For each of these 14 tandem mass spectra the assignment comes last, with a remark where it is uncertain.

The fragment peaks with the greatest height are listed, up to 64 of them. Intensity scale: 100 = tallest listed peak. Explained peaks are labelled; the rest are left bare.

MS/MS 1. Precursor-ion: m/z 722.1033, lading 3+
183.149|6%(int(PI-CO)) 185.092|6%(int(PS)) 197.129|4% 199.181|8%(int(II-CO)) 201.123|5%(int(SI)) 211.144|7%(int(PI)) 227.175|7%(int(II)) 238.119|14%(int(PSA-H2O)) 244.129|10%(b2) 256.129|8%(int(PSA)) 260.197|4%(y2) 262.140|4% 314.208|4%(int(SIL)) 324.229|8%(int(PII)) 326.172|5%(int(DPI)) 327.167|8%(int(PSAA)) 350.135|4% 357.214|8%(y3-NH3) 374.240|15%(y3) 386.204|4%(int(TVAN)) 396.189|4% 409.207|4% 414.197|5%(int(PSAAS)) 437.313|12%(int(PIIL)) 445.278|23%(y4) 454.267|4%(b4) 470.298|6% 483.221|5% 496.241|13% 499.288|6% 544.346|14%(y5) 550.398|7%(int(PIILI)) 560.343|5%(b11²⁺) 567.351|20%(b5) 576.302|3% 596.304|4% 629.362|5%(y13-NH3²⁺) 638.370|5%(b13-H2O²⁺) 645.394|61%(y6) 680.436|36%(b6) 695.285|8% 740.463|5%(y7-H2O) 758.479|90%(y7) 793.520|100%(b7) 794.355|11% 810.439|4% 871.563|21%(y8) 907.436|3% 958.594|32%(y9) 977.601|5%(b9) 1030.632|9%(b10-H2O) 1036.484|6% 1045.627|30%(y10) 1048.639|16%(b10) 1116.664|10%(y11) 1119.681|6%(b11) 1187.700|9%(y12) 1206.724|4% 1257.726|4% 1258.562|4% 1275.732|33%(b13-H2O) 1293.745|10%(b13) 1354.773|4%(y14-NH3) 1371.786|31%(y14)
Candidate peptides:
1. KDPIILIPSAASSILTVANIK (secure, 99%)

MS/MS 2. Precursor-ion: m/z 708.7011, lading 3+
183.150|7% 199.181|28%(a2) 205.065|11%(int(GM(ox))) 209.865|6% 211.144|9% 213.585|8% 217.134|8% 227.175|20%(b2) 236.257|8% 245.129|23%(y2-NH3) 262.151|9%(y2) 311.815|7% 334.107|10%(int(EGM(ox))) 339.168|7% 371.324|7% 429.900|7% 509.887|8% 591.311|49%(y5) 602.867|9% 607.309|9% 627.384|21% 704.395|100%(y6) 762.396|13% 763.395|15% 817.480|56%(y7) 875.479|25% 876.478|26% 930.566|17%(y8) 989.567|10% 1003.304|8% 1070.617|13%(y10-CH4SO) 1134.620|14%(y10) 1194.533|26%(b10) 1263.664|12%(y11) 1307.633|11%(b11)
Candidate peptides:
1. LLEYDNIEGM(ox)ILLSELSR (probable, 90%)

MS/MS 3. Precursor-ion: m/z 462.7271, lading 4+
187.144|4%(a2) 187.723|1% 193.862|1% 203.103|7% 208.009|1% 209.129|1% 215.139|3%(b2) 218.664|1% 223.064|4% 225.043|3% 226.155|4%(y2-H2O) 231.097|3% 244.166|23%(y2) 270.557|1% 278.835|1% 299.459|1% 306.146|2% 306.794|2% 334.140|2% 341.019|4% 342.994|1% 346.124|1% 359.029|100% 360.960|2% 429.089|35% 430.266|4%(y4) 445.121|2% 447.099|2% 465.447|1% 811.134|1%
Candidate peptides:
1. LTEDNKKEEDSESVPK (uncertain, 60%)

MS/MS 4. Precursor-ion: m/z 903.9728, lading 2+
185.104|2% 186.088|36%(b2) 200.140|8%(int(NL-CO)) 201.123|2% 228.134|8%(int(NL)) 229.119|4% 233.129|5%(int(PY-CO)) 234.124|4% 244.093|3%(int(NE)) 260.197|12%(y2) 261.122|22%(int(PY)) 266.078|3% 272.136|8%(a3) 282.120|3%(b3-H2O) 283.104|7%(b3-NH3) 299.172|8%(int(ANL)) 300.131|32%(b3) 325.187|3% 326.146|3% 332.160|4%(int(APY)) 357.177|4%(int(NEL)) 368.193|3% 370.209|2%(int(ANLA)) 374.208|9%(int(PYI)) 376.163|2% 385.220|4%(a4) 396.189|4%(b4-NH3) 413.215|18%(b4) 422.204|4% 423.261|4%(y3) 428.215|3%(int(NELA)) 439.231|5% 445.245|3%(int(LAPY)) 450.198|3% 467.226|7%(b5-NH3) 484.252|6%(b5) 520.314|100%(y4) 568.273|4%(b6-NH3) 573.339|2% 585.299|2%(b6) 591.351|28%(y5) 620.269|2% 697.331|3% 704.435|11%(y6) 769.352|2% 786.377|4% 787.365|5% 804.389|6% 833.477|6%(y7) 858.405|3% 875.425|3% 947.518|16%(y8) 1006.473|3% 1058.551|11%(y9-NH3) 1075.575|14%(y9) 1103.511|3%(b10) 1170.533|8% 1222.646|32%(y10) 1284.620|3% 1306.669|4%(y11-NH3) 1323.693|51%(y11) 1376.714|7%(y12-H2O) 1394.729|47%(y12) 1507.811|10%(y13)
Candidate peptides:
1. NANLATFQNELAPYIK (secure, 99%)

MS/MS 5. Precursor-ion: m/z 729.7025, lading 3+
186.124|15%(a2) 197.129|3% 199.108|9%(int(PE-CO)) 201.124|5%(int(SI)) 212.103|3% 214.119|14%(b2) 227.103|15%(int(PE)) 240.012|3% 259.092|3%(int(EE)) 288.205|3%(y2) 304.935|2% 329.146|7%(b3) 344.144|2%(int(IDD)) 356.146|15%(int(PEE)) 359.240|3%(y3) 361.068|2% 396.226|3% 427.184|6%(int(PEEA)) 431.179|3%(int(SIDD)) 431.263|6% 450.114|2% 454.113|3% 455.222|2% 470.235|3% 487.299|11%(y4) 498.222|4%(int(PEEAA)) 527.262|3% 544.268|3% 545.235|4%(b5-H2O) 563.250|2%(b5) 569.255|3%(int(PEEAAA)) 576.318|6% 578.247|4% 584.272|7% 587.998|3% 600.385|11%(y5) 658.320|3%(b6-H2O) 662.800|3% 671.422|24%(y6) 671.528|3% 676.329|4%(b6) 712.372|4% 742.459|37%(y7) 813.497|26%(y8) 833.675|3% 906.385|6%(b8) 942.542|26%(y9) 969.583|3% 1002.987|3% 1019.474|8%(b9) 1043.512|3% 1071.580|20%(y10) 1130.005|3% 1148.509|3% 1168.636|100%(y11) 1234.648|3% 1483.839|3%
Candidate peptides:
1. NVDFSIDDIPEEAAALQAIR (secure, 99%)

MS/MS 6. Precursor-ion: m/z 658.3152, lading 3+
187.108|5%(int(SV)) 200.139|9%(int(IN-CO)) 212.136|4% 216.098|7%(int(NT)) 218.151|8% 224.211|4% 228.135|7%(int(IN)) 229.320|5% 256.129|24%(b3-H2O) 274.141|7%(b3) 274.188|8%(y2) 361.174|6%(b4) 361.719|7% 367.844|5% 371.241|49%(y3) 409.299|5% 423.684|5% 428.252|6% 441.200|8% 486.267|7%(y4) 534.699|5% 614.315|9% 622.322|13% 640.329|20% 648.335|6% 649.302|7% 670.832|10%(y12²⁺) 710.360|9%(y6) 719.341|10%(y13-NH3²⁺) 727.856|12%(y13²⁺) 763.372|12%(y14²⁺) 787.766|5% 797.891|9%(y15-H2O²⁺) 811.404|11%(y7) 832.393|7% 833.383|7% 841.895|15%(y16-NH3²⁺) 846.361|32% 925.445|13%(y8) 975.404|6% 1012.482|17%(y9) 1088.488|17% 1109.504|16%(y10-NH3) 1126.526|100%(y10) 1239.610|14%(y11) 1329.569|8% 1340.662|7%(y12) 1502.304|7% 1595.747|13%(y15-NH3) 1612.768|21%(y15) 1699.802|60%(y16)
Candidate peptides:
1. SSVSSANTINSNTSHDPVR (secure, 99%)

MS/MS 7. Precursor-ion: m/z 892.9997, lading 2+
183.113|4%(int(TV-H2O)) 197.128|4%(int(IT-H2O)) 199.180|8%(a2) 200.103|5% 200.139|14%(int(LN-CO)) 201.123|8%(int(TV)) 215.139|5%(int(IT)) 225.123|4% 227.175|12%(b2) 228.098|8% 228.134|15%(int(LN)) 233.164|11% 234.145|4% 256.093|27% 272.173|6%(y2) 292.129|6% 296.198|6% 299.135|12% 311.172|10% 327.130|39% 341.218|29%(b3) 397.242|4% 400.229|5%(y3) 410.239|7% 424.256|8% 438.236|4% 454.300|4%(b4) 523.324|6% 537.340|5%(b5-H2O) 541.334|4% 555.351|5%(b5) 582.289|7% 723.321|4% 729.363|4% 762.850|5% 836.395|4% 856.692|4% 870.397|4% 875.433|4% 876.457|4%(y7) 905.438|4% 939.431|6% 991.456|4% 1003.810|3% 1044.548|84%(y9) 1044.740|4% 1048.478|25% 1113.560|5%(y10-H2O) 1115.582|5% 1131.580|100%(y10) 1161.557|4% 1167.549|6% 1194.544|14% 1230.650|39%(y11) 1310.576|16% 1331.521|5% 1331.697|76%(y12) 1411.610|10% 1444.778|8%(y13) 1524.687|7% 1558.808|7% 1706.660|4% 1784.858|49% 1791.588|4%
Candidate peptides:
1. ILNITVSPASLFEQPR (secure, 99%)

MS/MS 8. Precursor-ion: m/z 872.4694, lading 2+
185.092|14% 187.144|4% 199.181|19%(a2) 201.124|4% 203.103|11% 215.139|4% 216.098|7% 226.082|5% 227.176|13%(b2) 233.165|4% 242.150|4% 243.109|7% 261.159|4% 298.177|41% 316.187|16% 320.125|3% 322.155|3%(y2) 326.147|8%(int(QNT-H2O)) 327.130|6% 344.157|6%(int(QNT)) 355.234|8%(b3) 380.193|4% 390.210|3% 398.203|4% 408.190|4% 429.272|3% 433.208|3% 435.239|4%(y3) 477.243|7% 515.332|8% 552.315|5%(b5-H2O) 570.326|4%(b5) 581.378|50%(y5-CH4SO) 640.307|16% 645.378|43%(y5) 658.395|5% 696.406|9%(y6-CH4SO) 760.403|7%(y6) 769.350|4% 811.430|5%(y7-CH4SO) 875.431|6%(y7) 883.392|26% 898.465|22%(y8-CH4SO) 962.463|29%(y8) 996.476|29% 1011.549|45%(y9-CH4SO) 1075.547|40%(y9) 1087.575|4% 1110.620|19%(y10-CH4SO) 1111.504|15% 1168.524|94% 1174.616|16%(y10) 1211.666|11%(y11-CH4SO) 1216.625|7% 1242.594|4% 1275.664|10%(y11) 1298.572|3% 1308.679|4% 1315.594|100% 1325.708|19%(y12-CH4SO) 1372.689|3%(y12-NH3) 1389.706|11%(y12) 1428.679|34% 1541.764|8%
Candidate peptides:
1. LIQNTVLSDDPILM(ox)R (secure, 99%)

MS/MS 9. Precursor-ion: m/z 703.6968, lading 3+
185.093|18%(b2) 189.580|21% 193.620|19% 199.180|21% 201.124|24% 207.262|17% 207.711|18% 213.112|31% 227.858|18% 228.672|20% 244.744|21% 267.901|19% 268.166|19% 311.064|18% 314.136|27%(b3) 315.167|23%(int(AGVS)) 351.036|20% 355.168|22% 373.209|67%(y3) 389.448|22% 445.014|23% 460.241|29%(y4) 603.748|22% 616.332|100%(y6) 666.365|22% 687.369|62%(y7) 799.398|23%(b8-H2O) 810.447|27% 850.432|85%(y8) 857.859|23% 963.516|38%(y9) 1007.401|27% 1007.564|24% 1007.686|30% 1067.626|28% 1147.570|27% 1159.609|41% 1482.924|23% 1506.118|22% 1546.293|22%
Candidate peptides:
1. SPEVGFSILSELYAGVSPEK (probable, 90%)

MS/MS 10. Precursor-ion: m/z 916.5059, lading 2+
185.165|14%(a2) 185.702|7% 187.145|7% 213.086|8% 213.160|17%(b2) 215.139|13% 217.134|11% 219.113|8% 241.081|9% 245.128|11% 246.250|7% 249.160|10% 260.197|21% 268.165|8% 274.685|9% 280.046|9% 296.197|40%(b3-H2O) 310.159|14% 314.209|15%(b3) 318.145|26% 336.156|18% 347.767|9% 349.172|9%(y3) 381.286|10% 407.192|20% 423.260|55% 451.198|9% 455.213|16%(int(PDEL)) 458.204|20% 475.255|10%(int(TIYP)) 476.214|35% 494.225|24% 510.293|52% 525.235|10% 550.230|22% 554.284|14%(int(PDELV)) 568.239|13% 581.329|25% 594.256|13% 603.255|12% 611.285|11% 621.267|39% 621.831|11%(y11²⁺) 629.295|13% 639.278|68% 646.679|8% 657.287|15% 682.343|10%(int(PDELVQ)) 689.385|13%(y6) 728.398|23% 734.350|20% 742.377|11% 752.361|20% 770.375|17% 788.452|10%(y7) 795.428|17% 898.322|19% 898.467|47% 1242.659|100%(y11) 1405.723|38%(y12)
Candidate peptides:
1. VLTIYPDELVQIVSDK (probable, 90%)

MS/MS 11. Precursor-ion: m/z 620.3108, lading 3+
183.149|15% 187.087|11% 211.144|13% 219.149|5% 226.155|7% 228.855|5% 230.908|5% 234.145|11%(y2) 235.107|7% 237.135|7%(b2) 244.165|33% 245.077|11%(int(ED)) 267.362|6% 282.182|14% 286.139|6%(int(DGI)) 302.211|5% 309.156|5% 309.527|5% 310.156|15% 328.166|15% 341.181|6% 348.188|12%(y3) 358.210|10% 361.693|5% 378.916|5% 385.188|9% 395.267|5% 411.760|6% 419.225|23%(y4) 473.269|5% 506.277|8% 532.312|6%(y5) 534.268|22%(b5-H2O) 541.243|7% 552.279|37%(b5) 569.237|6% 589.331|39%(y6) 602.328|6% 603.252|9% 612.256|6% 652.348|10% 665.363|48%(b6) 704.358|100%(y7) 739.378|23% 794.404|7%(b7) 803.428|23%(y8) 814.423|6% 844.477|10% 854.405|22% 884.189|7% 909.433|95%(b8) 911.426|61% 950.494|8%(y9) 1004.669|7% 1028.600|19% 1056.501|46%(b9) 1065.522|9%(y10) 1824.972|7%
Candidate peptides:
1. HVDSLIEDFVDGIANSK (secure, 99%)

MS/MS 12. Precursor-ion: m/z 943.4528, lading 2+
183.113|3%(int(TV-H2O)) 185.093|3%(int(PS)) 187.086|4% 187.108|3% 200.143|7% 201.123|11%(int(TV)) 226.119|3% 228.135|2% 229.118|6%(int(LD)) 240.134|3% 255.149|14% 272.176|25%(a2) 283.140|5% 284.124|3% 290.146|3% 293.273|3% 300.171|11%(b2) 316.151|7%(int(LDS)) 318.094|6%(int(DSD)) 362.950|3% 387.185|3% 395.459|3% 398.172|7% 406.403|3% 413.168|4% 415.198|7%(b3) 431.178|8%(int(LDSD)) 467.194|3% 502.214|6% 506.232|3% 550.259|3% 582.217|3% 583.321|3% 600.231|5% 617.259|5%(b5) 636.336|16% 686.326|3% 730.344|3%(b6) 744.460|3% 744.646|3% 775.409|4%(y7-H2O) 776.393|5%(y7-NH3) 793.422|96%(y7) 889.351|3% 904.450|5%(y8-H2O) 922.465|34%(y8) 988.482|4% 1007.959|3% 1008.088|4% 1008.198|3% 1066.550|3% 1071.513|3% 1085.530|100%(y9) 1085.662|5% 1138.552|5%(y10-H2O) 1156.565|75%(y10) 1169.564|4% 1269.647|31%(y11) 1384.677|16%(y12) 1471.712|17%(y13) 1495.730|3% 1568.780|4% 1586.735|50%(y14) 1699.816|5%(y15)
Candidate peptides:
1. WLDSDLAYEPSFSTVR (secure, 99%)

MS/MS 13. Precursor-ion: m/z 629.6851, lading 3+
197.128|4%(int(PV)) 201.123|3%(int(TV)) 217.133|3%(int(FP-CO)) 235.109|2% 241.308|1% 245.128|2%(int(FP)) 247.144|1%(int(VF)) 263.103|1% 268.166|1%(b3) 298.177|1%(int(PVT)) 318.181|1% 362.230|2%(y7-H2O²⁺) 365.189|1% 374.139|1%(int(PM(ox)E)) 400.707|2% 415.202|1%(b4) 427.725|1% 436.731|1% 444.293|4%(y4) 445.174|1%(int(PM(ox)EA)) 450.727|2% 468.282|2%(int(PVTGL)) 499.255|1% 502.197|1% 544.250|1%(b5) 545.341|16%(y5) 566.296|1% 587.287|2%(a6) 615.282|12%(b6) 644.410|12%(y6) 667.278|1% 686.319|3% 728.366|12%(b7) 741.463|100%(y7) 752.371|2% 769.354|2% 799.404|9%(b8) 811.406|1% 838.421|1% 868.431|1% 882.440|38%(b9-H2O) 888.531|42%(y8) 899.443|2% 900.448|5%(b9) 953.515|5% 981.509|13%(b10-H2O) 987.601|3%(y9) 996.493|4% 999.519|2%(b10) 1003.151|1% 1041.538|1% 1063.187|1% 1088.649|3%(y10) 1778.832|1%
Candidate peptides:
1. IGPM(ox)EAIATVFPVTGLVR (secure, 99%)

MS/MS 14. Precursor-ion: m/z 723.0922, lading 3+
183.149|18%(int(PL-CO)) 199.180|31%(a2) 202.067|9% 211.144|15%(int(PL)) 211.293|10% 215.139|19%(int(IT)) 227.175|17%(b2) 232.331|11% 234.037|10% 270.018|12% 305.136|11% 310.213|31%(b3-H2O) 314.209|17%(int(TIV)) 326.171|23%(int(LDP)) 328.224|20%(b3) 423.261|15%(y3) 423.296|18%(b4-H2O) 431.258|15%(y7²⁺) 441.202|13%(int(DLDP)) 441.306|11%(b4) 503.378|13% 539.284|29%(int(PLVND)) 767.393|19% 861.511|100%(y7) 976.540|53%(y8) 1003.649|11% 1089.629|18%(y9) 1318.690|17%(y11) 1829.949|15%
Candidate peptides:
1. IITIVPLVNDLDPLDILYK (probable, 90%)

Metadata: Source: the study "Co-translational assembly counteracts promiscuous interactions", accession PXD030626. The sample was sourced from Saccharomyces cerevisiae. Protein cleavage by trypsin. The instrument was Orbitrap Fusion Lumos. Processing: isotope clusters collapsed and converted to charge 1; other peaks left as measured.